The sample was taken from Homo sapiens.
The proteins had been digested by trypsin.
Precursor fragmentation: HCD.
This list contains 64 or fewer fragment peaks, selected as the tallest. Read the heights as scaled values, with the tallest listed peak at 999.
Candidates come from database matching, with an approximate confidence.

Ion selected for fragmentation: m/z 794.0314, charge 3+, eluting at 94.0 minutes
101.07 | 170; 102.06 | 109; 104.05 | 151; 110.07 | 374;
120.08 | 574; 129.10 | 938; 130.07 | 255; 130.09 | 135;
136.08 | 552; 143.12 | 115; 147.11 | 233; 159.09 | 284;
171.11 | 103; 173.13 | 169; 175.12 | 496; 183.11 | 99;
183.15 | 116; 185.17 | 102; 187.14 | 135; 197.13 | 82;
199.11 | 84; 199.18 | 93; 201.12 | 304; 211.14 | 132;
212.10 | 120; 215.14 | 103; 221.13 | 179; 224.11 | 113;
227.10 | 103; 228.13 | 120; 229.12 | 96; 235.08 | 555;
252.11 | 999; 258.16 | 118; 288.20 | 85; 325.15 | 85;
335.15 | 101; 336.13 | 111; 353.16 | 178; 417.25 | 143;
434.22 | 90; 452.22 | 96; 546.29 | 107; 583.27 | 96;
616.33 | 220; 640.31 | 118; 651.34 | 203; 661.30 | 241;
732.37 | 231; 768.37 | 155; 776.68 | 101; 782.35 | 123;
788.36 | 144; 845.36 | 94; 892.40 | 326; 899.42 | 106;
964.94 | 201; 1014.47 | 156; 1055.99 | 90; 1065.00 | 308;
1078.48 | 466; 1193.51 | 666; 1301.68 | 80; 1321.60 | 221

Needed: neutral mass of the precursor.
It comes to 2379.072 Da, via (m/z − 1.00728) × 3.

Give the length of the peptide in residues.
Number of residues: 18.

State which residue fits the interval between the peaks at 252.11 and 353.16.
They sit 101.05 apart, and that matches threonine (T) (residue mass 101.05).

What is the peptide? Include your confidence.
{"NHTVMFDTLKDWC[+57.0215]WELER": "99%"}

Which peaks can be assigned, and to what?
immonium E = 102.06 | immonium M = 104.05 | immonium H = 110.07 | immonium F = 120.08 | immonium W = 159.09 | TV-CO internal = 173.13 | y1 = 175.12 | TV-H2O internal = 183.11 | TL-CO internal = 187.14 | TL-H2O internal = 197.13 | TV internal = 201.12 | TL internal = 215.14 | a2 = 224.11 | b2-NH3 = 235.08 | b2 = 252.11 | b3-H2O = 335.15 | b3-NH3 = 336.13 | b3 = 353.16 | y3 = 417.25 | b4-H2O = 434.22 | b4 = 452.22 | y4 = 546.29 | b5 = 583.27 | y9^2 = 661.30 | y5 = 732.37 | y11^2 = 768.37 | precursor-NH3^3 = 788.36 | b7 = 845.36 | y6 = 892.40 | y13^2 = 899.42 | y14^2 = 964.94 | y15^2 = 1014.47 | y16-H2O^2 = 1055.99 | y16^2 = 1065.00 | y7 = 1078.48 | y8 = 1193.51 | y9 = 1321.60

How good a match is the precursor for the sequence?
The m/z should be 794.0332 in theory, so the error is -2.2 ppm.

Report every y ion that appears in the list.
y1, y3, y4, y5, y6, y7, y8, y9, y11, y13, y14, y15 and y16.